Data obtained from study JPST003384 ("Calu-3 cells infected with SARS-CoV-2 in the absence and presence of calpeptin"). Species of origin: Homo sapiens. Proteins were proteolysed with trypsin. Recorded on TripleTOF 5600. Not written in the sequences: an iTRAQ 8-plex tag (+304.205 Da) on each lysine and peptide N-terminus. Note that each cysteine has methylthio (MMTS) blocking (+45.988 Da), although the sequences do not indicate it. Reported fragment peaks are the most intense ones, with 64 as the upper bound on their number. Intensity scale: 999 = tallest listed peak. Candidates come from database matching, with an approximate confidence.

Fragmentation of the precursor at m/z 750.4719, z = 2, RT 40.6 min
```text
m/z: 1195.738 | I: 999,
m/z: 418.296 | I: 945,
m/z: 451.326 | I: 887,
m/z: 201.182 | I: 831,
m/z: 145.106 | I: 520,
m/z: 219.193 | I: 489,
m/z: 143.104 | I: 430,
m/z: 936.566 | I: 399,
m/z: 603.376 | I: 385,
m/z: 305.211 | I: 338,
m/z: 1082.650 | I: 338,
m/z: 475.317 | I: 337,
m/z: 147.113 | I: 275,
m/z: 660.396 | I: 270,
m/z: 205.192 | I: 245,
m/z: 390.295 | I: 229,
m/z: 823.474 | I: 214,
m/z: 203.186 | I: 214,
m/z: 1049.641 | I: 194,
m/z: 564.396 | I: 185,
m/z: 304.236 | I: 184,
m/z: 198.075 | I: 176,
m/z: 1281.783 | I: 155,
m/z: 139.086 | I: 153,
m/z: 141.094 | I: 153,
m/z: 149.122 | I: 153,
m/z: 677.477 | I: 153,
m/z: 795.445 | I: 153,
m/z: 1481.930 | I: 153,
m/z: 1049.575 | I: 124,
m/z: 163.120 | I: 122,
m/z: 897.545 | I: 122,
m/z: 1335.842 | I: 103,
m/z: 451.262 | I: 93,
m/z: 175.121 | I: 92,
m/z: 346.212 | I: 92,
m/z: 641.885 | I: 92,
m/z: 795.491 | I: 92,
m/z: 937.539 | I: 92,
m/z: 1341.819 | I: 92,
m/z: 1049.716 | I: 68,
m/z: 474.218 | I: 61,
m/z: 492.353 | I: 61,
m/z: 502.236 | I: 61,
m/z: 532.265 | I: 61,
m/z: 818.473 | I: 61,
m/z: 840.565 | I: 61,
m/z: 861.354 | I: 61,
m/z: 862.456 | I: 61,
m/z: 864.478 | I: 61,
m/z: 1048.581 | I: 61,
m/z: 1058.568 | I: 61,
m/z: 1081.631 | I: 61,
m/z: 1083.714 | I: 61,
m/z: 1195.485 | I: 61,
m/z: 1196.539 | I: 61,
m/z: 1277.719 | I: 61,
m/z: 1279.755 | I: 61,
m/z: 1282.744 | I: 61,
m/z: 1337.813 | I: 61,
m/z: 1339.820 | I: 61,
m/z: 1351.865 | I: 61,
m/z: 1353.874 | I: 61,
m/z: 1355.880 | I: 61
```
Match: IGQGYLIK
Match confidence: 99%
Also possible: none
Mods: only the fixed ones | Calculated mass: 1498.9333 Da | Precursor error: -2.7 ppm | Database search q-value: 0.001 | Protein: Large ribosomal subunit protein uL3 (RPL3, P39023) | Position in protein: 287-294 | Observed mass: 1498.929 Da | Order not fixed by the main ion series: none
Annotation: 305.21 (whole tag) | 390.30 (a1) | 418.30 (b1) | 451.33 (y1) | 475.32 (b2) | 564.40 (y2) | 603.38 (b3) | 660.40 (b4) | 677.48 (y3) | 823.47 (b5) | 840.57 (y4) | 1049.64 (b7) | 1082.65 (y7)